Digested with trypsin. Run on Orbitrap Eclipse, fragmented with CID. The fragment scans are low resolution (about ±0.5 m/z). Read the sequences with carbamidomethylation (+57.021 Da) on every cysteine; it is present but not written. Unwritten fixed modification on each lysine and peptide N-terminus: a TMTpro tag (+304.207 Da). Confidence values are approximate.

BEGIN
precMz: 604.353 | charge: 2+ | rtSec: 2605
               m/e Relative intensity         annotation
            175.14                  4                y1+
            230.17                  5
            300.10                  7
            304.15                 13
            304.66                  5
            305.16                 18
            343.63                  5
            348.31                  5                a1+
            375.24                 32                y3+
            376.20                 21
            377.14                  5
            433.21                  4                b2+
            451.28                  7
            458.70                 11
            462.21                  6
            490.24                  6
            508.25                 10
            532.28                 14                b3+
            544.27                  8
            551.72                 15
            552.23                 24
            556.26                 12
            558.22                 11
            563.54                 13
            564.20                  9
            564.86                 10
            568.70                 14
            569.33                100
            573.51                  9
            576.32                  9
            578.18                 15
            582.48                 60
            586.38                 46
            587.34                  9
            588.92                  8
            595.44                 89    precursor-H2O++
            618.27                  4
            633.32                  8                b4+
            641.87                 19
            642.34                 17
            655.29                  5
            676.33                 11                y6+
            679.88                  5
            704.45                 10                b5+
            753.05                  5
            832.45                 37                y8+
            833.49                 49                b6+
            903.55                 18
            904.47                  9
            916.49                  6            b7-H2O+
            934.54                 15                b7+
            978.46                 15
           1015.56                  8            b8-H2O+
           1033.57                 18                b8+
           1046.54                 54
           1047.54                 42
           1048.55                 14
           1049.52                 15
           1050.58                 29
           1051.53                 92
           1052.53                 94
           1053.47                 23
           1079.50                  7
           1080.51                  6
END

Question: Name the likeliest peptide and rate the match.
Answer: AGVTAETVR (99%)

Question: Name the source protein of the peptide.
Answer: N-acetyl-gamma-glutamyl-phosphate reductase (argC, A0A291Q4J2), residues 248 to 256.